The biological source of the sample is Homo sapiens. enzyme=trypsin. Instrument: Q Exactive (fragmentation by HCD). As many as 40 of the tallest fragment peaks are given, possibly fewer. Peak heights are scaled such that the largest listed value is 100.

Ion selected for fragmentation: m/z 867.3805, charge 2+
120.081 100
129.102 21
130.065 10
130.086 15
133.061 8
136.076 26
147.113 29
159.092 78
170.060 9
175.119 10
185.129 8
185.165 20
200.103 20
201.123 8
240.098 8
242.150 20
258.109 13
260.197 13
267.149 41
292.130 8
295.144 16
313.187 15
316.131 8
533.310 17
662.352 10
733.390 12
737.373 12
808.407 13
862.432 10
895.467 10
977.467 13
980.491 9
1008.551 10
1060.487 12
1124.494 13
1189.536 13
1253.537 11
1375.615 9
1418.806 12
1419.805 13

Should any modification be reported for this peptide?
Yes, namely oxidation on M5.

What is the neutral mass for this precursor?
Evaluating 2 × (m/z − 1.00728) gives 1732.746 Da.

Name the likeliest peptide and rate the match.
FFWEM[Oxidation]DEAESWIK, probability 99%

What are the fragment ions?
y1 (147.113) | y2 (260.197) | y4 (533.310) | y5 (662.352) | y6 (733.390) | y7 (862.432) | y8 (977.467) | y9 (1124.494) | y10 (1253.537) | b2 (295.144) | y1-H2O (129.102) | y1-NH3 (130.086) | y10-CH4SO (1189.536) | y11-CH4SO (1375.615) | a2 (267.149) | int. WE (316.131) | immonium F (120.081) | immonium W (159.092)

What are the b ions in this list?
b2.

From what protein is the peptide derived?
Spectrin beta chain, erythrocytic (SPTB, P11277), residues 642 to 654.

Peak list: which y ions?
y1, y2, y4, y5, y6, y7, y8, y9 and y10.

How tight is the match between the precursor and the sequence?
Referenced to the computed m/z of 867.3794, the error is +1.2 ppm.